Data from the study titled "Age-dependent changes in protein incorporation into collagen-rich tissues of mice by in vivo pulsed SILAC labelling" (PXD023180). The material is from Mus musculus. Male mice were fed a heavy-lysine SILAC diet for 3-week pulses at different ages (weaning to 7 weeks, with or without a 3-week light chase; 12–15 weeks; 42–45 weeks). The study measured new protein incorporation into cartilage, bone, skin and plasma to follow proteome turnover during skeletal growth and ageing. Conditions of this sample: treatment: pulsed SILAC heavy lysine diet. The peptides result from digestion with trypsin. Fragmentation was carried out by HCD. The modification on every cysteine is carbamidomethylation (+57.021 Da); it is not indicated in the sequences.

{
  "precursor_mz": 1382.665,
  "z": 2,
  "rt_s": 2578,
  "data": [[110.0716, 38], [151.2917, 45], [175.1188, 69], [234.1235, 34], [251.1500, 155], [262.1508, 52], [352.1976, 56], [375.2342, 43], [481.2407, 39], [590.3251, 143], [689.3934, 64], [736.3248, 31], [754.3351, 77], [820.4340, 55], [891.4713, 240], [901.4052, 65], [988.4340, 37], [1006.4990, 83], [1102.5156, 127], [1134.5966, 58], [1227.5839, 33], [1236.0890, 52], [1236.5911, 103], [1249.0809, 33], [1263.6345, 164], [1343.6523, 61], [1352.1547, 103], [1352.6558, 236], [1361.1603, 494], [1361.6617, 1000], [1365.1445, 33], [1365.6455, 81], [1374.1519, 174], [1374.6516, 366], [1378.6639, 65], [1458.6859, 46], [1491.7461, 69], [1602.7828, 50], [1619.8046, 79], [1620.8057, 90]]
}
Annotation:
175.1188  y(1) +R
262.1508  y(2) +S
375.2342  y(3) +L
590.3251  y(5) +SQ
689.3934  y(6) +V
820.4340  y(7) +M
891.4713  y(8) +A
1006.4990  y(9) +D
1134.5966  y(10) +K
1263.6345  y(11) +E
1378.6639  y(12) +D
1491.7461  y(13) +L
1619.8046  y(14) +Q
251.1500  b(2) +LH
352.1976  b(3) +T
481.2407  b(4) +E
754.3351  b(7) +SGE
901.4052  b(8) +F
988.4340  b(9) +S
1602.7828  y(14)-NH3
1249.0809  y(22)-NH3++
736.3248  b(7)-H2O
1374.1519  prec-NH3++
110.0716  immonium H
1374.6516  prec-NH3++ isotope
1620.8057  y(14) isotope
Peptide: LHTESGEFSR(cit)QLDEKDAMVSQLSR [very high]
Chemical formula: C115H186N34O43S | Matched intensity: 49% | Protein match: Myosin-4 (Myh4, Q5SX39) | Location: 1284-1307 | Protein's organism: Mus musculus | Order not fixed by the main ion series: L1-H2, S5-E7, S20-Q21